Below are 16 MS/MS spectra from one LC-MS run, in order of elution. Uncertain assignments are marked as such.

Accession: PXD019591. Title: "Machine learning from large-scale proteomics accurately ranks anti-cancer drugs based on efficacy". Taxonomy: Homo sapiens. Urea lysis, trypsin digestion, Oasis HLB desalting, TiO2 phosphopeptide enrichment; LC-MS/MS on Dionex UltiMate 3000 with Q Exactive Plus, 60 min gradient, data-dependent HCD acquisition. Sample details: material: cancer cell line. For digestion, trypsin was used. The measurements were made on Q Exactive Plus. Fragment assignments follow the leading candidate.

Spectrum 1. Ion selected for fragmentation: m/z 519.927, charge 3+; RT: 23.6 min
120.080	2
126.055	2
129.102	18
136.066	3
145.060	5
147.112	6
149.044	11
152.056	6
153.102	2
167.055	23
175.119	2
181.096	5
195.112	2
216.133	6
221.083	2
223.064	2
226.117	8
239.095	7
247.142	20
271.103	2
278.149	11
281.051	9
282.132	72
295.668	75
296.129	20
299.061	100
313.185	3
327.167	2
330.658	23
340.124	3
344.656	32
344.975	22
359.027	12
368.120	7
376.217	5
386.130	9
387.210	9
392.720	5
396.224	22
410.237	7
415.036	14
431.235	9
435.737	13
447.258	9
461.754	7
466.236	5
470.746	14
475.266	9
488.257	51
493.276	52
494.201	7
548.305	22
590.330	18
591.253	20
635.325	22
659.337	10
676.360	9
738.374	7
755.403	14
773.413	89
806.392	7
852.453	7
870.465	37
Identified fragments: y1 +K (147.112); y3 +QT (376.217); y4 +A (447.258); y5 +T (548.305); y6 +Q (676.360); y7 +P (773.413); y7++ (387.210); y8 +P (870.465); y8++ (435.737); b2 +SK (216.133); b4 +T(+79.97)P (494.201); b5 +P (591.253); b5++ (296.129); b6++ +P (344.656); y1-H2O (129.102); y6-NH3 (659.337); y7-H2O (755.403); y8-H2O (852.453); b4-H3PO4 (396.224); b5-H3PO4 (493.276); b5-H3PO4++ (247.142); b6-H3PO4 (590.330); b6-H3PO4++ (295.668); b8-H3PO4++ (392.720); int. PP (195.112); int. PQ (226.117); int. PQT (327.167)
Ranked matches:
* SKT(+79.97)PPPPPQTAQTK, probable
* S(+79.97)KTPPPPPQTAQTK, outside chance
Mods: phosphorylation on T3
Order not shown by the fragments: S1-K2, T3-P4, Q12-T13

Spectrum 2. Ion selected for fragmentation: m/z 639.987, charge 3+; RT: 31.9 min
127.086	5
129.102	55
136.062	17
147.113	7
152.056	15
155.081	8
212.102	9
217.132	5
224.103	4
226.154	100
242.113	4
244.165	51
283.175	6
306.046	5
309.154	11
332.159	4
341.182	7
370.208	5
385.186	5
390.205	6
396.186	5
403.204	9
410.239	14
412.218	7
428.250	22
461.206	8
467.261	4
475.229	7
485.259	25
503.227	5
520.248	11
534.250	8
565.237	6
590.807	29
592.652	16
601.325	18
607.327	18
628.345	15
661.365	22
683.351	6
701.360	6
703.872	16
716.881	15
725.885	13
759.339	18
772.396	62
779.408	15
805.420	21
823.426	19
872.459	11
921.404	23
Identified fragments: y1 +K (147.113); y2 +P (244.165); y4 +PS (428.250); y8 (921.404); y8++ (461.206); b3 +SGP (242.113); b4 +K (370.208); b5 +P (467.261); b7 +FS (701.360); b8 +A (772.396); y1-H2O (129.102); y2-H2O (226.154); y4-H2O (410.239); y8-H3PO4 (823.426); y8-H3PO4++ (412.218); y14-H3PO4++ (725.885); b3-H2O (224.103); b7-H2O (683.351); parent-H3PO4+++ (607.327); int. GPK (283.175); int. PFS (332.159); int. PKPFSA (628.345)
Ranked matches:
* SGPKPFSAPKPQTS(+79.97)PSPK, favoured
* SGPKPFSAPKPQTSPS(+79.97)PK, outside chance
* SGPKPFSAPKPQT(+79.97)SPSPK, outside chance

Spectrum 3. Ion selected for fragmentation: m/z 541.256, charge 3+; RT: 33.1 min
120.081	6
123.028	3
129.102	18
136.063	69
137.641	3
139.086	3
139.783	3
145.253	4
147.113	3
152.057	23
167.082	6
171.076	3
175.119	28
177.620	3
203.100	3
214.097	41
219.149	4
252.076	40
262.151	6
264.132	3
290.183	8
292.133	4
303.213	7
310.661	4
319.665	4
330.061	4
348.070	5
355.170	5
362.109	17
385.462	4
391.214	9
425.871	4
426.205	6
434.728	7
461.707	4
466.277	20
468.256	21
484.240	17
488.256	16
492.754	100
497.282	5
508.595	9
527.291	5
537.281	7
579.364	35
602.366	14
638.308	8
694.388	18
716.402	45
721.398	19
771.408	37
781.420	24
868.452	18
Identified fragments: y1 +R (175.119); y2 +K (303.213); y3 +Y (466.277); y4 +L (579.364); y4++ (290.183); y5 +D (694.388); y6 +S (781.420); y6++ (391.214); y7 +S (868.452); y7++ (434.728); b3-H3PO4 (355.170); b4-H3PO4 (468.256); parent-H3PO4+++ (508.595)
Ranked matches:
* RES(+79.97)LSTSSDLYKR, probable
* RESLS(+79.97)TSSDLYKR, outside chance
Mods: phosphorylation on S3
Order not shown by the fragments: R1-T6

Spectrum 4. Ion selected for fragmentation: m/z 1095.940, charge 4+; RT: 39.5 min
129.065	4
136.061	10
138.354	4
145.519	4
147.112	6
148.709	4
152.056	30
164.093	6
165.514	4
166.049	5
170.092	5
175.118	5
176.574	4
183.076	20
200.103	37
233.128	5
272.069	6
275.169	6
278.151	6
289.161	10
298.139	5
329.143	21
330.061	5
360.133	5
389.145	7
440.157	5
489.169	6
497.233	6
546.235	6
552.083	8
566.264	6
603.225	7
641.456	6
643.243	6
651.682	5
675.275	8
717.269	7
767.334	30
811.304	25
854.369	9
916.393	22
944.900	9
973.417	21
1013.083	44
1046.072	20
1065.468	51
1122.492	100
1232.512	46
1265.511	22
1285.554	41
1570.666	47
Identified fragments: y1 +K (147.112); y3 +GA (275.169); y7 (811.304); b2 +AQ (200.103); b3 +E (329.143); b4 +C(+57.02) (489.169); b6 +VS (675.275); y5-H2O (546.235); b2-NH3 (183.076)
Ranked matches:
* AQEC(+57.02)VSQASS(+79.97)PTPPHGYAHQPALMHSESMEEDC(+57.02)SC(+57.02)EGAK, outside chance
* AQEC(+57.02)VSQASSPTPPHGY(+79.97)AHQPALMHSESMEEDC(+57.02)SC(+57.02)EGAK, outside chance
* AQEC(+57.02)VSQASSPT(+79.97)PPHGYAHQPALMHSESMEEDC(+57.02)SC(+57.02)EGAK, outside chance
* AQEC(+57.02)VSQASSPTPPHGYAHQPALMHSES(+79.97)MEEDC(+57.02)SC(+57.02)EGAK, outside chance

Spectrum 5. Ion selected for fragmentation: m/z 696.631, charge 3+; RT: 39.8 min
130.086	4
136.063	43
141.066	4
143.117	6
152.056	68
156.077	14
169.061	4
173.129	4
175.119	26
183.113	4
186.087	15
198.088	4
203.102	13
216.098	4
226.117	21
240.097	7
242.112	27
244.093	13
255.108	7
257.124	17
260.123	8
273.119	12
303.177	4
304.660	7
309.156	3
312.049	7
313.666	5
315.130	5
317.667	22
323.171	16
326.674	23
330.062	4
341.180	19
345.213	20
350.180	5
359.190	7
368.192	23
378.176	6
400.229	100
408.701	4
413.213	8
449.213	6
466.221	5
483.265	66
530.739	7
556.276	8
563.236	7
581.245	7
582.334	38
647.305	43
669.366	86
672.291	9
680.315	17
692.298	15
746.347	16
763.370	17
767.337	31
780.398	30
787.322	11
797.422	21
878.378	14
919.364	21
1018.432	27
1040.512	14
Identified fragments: y1 +R (175.119); y2 +Q (303.177); y3 +P (400.229); y4 +T(+79.97) (581.245); y5 +V (680.315); y6 +S (767.337); b2 +QG (186.087); b3 +S (273.119); y4-H3PO4 (483.265); y4-H2O (563.236); y5-H3PO4 (582.334); y6-H3PO4 (669.366); y7-H3PO4 (797.422); y7-NH3 (878.378); y9-H3PO4 (1040.512); b2-NH3 (169.061); b3-H2O (255.108); b4-H2O (368.192); b6-H3PO4 (556.276); int. QS-H2O (198.088); int. QS (216.098); int. PQ (226.117); int. NE (244.093); int. ANE (315.130); int. GSIT (359.190)
Ranked matches:
* QGSITS(+79.97)PQANEQSVT(+79.97)PQR, favoured
* QGSIT(+79.97)SPQANEQSVT(+79.97)PQR, outside chance
* QGS(+79.97)ITSPQANEQSVT(+79.97)PQR, outside chance

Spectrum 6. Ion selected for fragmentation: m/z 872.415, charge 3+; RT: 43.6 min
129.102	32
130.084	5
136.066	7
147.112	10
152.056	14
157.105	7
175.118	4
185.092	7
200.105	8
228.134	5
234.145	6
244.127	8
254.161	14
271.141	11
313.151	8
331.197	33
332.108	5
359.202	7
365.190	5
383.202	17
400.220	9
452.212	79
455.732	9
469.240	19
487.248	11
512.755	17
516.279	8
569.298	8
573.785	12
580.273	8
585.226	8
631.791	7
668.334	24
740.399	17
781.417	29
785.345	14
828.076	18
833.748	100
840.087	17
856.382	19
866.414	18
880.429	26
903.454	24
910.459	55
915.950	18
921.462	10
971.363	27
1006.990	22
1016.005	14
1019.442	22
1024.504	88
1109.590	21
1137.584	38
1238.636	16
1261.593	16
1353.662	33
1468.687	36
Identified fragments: y1 +K (147.112); y2 +S (234.145); y3 +P (331.197); y5 +SS(+79.97) (585.226); y7 +TV (785.345); y8 +A (856.382); y9 +Y (1019.442); y11++ +DK (631.791); b2 +RP (254.161); b3 +E (383.202); b6 +PST (668.334); b7 +L (781.417); b8 +E (910.459); b8++ (455.732); b9 +N (1024.504); b9++ (512.755); b10 +I (1137.584); b10++ (569.298); b11 +T (1238.636); b12 +D (1353.662); b13 +D (1468.687); b15++ +KY (880.429); b16++ +A (915.950); b18++ +TV (1016.005); y1-H2O (129.102); y4-H3PO4 (400.220); y5-H3PO4 (487.248); y5-H3PO4++ (244.127); y9-H3PO4 (921.462); b3-H2O (365.190); b18-H2O++ (1006.990); a10 (1109.590); parent-H2O+++ (866.414); int. PS (185.092); int. NI (228.134); int. TDD (332.108)
Ranked matches:
* RPEPSTLENITDDKYATVSS(+79.97)PSK, favoured
* RPEPSTLENITDDKYATVS(+79.97)SPSK, outside chance

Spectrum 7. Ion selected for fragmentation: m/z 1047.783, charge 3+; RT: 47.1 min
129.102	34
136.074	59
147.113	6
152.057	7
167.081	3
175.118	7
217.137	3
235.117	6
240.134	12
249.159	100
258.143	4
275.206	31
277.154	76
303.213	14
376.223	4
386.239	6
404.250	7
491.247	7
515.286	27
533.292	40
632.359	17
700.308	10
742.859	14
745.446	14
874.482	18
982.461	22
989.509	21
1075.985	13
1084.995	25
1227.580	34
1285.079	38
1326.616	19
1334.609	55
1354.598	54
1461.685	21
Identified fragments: y1 +K (147.113); y2 +K (275.206); y3 +E (404.250); y4 +E (533.292); y5 +V (632.359); y6 +L (745.446); y8 +DE (989.509); b2 +YL (277.154); b3 +V (376.223); b4 +D (491.247); b14 (1461.685); y1-H2O (129.102); y3-H2O (386.239); y4-H2O (515.286); y4-H2O++ (258.143); a2 (249.159); Imm-Y (136.074)
Ranked matches:
* YLVDGTKPNAGSEEIS(+79.97)S(+79.97)EDDELVEEKK, favoured
* YLVDGTKPNAGS(+79.97)EEIS(+79.97)SEDDELVEEKK, outside chance
* YLVDGT(+79.97)KPNAGSEEIS(+79.97)SEDDELVEEKK, outside chance
* YLVDGTKPNAGS(+79.97)EEISS(+79.97)EDDELVEEKK, outside chance

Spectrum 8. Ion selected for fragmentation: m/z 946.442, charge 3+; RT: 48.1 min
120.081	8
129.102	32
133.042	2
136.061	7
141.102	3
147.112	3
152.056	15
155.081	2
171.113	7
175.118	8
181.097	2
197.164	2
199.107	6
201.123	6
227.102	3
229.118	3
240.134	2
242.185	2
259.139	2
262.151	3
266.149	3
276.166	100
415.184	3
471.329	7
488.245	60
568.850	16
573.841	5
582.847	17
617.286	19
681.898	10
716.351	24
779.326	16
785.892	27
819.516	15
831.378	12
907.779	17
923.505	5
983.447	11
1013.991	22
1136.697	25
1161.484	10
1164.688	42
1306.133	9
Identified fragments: y1 +R (175.118); y2 +T (276.166); y4 +PD (488.245); y5 +E (617.286); y6 +V (716.351); y7 +D (831.378); b2 +KL (242.185); b8 (819.516); b11 +PTF (1164.688); b11++ (582.847); b13++ +PT (681.898); y2-NH3 (259.139); y10-H3PO4 (1161.484); y24-H3PO4++ (1306.133); b3-H2O++ (141.102); b11-H2O++ (573.841); a11 (1136.697); int. GP (155.081); int. LG (171.113); int. PT-H2O (181.097); int. PT (199.107); int. VE-CO (201.123); int. EP (227.102); int. VE (229.118); int. PTSE (415.184); Imm-F (120.081); Imm-C(cam) (133.042)
Ranked matches:
* KLGPGRPLPTFPTSEC(+57.02)TS(+79.97)DVEPDTR, favoured
* KLGPGRPLPTFPTSEC(+57.02)T(+79.97)SDVEPDTR, outside chance
* KLGPGRPLPTFPTS(+79.97)EC(+57.02)TSDVEPDTR, outside chance

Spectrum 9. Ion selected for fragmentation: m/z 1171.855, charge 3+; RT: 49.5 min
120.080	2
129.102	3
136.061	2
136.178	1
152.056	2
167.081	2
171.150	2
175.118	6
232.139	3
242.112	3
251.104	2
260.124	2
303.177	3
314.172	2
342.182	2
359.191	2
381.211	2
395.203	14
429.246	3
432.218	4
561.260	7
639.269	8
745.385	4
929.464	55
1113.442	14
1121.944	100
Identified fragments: y1 +R (175.118); y2 +Q (303.177); y3 +E (432.218); y4 +E (561.260); y6 +AL (745.385); y8 +PS (929.464); b3 +SAT (260.124); b4 +V (359.191); b3-H2O (242.112); int. ALE (314.172); Imm-F (120.080)
Ranked matches:
* SATVKPGAVGAGEFVS(+79.97)PC(+57.02)ESGDNTGEPSALEEQR, uncertain
* SATVKPGAVGAGEFVSPC(+57.02)ES(+79.97)GDNTGEPSALEEQR, outside chance
* SATVKPGAVGAGEFVSPC(+57.02)ESGDNT(+79.97)GEPSALEEQR, outside chance

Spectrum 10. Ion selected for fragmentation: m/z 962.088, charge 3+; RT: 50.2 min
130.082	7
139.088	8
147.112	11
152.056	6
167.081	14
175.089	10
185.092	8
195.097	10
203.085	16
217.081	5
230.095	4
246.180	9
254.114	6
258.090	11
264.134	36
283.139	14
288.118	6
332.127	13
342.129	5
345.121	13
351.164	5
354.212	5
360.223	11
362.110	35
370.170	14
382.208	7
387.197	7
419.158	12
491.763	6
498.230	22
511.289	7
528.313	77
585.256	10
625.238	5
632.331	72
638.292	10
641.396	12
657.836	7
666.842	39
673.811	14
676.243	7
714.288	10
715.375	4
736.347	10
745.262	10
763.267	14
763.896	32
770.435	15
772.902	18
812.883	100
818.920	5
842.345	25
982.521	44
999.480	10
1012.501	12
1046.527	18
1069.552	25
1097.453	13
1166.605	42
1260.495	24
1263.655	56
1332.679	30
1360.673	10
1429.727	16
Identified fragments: y1 +K (147.112); y2 +V (246.180); y3 +N (360.223); y5 +PA (528.313); y6 +L (641.396); y7 +E (770.435); y9 +PD (982.521); y9++ (491.763); y10 +S (1069.552); y11 +P (1166.605); y12 +P (1263.655); y12++ (632.331); y15++ +PPS(+79.97) (812.883); b2 +MA (203.085); b3 +E (332.127); b4 +S (419.158); b6 +PC(+57.02) (676.243); b7 +S (763.267); b12 (1260.495); y5-NH3 (511.289); y13-H3PO4 (1332.679); y13-H3PO4++ (666.842); y14-H3PO4 (1429.727); y14-H3PO4++ (715.375); y15-H3PO4++ (763.896); y20-H3PO4++ (1012.501); b7-H2O (745.262); a2 (175.089); int. SP-H2O (167.081); int. SP (185.092); int. ES (217.081); int. PC(+57.02)-CO (230.095); int. PC(+57.02) (258.090); int. PAN (283.139); int. AES (288.118); int. PDE (342.129); int. SPC(+57.02) (345.121); int. PPS(+79.97) (362.110); int. PSGQ (370.170); int. PANV (382.208); int. PSGQQ (498.230)
Ranked matches:
* MAESPC(+57.02)SPSGQQPPS(+79.97)PPSPDELPANVK, secure
Mods: carbamidomethylation on C6 and phosphorylation on S15
Order not shown by the fragments: M1-A2, P5-C6, P8-Q12, P13-S15, P19-D20, P23-A24

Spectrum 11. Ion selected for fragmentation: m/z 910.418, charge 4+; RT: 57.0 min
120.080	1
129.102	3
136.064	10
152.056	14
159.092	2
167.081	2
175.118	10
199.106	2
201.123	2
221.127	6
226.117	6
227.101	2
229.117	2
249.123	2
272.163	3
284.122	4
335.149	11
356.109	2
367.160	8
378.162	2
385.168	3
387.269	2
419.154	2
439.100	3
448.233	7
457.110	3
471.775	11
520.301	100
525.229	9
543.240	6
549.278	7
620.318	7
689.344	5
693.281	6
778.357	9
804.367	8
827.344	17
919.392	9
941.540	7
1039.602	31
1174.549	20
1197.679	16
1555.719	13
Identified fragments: y1 +R (175.118); y2 +C(+57.02) (335.149); y3 +I (448.233); y4 +T (549.278); y5 +A (620.318); y12++ (693.281); y16++ (827.344); b3 +LAS (272.163); b13 (1174.549); y6-H3PO4 (689.344); y7-H3PO4 (804.367); y8-H3PO4 (919.392); y16-H3PO4 (1555.719); y16-H3PO4++ (778.357); int. APG (226.117); int. PEG (284.122); int. PEGT (385.168); int. PEGTSA (543.240)
Ranked matches:
* LASPSGSTSSGLEVVAPEGTSAPGGGPGTLDDS(+79.97)ATIC(+57.02)R, probable
Mods: phosphorylation on S33 and carbamidomethylation on C37
Order not shown by the fragments: L1-S3, P4-E13, V14-A22, P23-G26, P27-S33

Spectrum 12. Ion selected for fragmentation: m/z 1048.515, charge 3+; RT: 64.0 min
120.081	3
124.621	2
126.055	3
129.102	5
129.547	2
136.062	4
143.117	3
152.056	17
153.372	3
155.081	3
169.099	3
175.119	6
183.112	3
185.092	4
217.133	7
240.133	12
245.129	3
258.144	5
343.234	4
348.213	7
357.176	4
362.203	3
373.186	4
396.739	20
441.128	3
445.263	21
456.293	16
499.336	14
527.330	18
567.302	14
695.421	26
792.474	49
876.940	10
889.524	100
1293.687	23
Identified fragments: y1 +R (175.119); y4 +PLA (456.293); y5 +A (527.330); y7 +PA (695.421); y7++ (348.213); y8 +P (792.474); y8++ (396.739); y9 +P (889.524); y9++ (445.263); y17++ (876.940); b3 +LSG (258.144); b2-H2O (183.112); b3-H2O (240.133); b12-H3PO4 (1293.687); int. PA (169.099); int. PF-CO (217.133); int. PF (245.129); int. INE (357.176); Imm-F (120.081)
Ranked matches:
* LSGINEIPRPFS(+79.97)PPVTSNTS(+79.97)PPPAAPLAR, uncertain
* LSGINEIPRPFS(+79.97)PPVTS(+79.97)NTSPPPAAPLAR, outside chance
* LSGINEIPRPFS(+79.97)PPVT(+79.97)SNTSPPPAAPLAR, outside chance
* LS(+79.97)GINEIPRPFSPPVTSNTS(+79.97)PPPAAPLAR, outside chance

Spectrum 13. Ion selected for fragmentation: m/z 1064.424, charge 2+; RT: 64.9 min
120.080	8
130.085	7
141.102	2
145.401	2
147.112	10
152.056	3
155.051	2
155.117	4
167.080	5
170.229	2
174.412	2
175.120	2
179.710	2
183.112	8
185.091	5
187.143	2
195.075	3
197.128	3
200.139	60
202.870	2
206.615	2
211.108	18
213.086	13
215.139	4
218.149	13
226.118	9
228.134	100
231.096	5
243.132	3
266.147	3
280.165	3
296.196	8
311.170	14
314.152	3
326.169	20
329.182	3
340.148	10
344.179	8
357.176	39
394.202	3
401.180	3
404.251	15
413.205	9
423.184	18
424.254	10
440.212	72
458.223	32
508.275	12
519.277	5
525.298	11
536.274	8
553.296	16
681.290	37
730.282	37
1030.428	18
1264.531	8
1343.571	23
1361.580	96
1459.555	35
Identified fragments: y1 +K (147.112); y2 +A (218.149); y4 +SV (404.251); y5 +D (519.277); b2 +NL (228.134); b3 +E (357.176); b4 +T (458.223); y1-NH3 (130.085); y13-H3PO4 (1459.555); y13-H3PO4++ (730.282); b2-NH3 (211.108); b3-NH3 (340.148); b4-H2O (440.212); b5-H2O (553.296); a2 (200.139); a3 (329.182); int. TL-CO (187.143); int. TL-H2O (197.128); int. ET-H2O (213.086); int. TL (215.139); int. ET (231.096); int. LE (243.132); int. LET-H2O (326.169); int. LET (344.179); Imm-F (120.080)
Ranked matches:
* NLETLPS(+79.97)FSS(+79.97)DEEDSVAK, uncertain
* NLETLPS(+79.97)FS(+79.97)SDEEDSVAK, outside chance
* NLETLPSFS(+79.97)S(+79.97)DEEDSVAK, outside chance

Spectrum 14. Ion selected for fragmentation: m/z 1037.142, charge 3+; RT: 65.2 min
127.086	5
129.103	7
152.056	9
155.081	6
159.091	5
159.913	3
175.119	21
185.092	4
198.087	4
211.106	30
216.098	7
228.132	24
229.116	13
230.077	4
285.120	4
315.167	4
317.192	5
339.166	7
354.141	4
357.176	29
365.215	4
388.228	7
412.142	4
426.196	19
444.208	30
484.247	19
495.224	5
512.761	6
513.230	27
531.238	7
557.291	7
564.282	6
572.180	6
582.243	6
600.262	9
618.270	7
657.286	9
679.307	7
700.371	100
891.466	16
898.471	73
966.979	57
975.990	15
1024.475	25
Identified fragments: y1 +R (175.119); y3 +AA (317.192); y4 +A (388.228); y8 (700.371); y10 +PT (898.471); b2 +(+42.01)-SV (229.116); b3 +Q (357.176); b4 +S (444.208); b5 +S (531.238); b6 +S (618.270); y11-H3PO4++ (484.247); y20-H3PO4++ (975.990); b2-H2O (211.106); b3-H2O (339.166); b4-H2O (426.196); b5-H2O (513.230); b6-H2O (600.262); b7-H2O (657.286); int. GP-CO (127.086); int. GP (155.081); int. PS (185.092); int. QS-H2O (198.087); int. QS (216.098); int. VQ (228.132); int. VQS (315.167); Imm-W (159.091)
Ranked matches:
* (+42.01)-SVQSSSGSLEGPPSWSQLSTS(+79.97)PTPGSAAAAR, favoured
* (+42.01)-SVQSSSGSLEGPPSWSQLS(+79.97)TSPTPGSAAAAR, outside chance

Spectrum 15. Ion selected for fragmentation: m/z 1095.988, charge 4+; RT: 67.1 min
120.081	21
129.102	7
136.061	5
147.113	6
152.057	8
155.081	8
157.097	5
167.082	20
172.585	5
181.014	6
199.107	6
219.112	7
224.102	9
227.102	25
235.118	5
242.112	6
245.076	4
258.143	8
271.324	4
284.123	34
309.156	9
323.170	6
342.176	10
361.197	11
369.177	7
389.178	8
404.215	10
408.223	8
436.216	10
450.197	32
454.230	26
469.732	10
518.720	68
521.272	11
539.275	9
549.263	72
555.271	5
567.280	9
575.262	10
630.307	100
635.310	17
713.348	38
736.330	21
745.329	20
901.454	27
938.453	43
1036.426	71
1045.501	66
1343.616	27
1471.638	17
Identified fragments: y1 +K (147.113); y3 +QE (404.215); y5 +PE (630.307); y8 +PQT(+79.97) (1036.426); y8++ (518.720); y9++ +L (575.262); b2 +FA (219.112); b8 (901.454); b13 (1343.616); y1-H2O (129.102); y2-H2O (258.143); y6-H3PO4 (713.348); y8-H3PO4 (938.453); y8-H3PO4++ (469.732); y13-H3PO4++ (745.329); b4-H2O (389.178); int. PG (155.081); int. PT (199.107); int. GPS-H2O (224.102); int. PE (227.102); int. PH (235.118); int. GPS (242.112); int. ED (245.076); int. PEG (284.123); int. PEGPSV (567.280); Imm-F (120.081)
Ranked matches:
* FATSLPHFPGC(+57.02)AGPTEDELSLPEGPSVPS(+79.97)SSLPQT(+79.97)PEQEK, uncertain
* FATSLPHFPGC(+57.02)AGPTEDELSLPEGPSVPSS(+79.97)SLPQT(+79.97)PEQEK, outside chance
* FATSLPHFPGC(+57.02)AGPTEDELSLPEGPSVPSSS(+79.97)LPQT(+79.97)PEQEK, outside chance

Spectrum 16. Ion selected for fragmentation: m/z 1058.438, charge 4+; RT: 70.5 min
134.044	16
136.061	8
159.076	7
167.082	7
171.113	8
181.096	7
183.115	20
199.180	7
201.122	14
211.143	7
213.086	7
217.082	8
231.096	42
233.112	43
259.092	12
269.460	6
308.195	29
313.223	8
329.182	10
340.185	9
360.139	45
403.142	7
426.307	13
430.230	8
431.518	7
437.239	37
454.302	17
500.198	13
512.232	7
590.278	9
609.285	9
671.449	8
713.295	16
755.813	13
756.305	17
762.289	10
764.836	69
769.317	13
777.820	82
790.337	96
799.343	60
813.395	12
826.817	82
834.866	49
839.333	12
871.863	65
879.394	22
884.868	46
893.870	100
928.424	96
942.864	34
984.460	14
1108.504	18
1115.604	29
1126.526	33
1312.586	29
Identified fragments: y1 +D (134.044); y2 +V (233.112); y16++ (942.864); b2 +LG (171.113); b5 +LGI (454.302); b8 +DED (813.395); b9 +D (928.424); b11 +PT (1126.526); b13 +AD (1312.586); y16-H3PO4++ (893.870); b11-H2O (1108.504); a5 (426.307); int. PPL (308.195); int. SAAV (329.182); int. PLE (340.185); int. TEE (360.139); int. TADD (403.142); int. PPLE (437.239); int. PTADD (500.198); int. PLEGD (512.232); int. PPLEGD (609.285)
Ranked matches:
* LGLGIDEDDPTADDTSAAVTEEMPPLEGDDDTS(+79.97)RMEEVD, uncertain
* LGLGIDEDDPTADDTSAAVTEEMPPLEGDDDT(+79.97)SRMEEVD, outside chance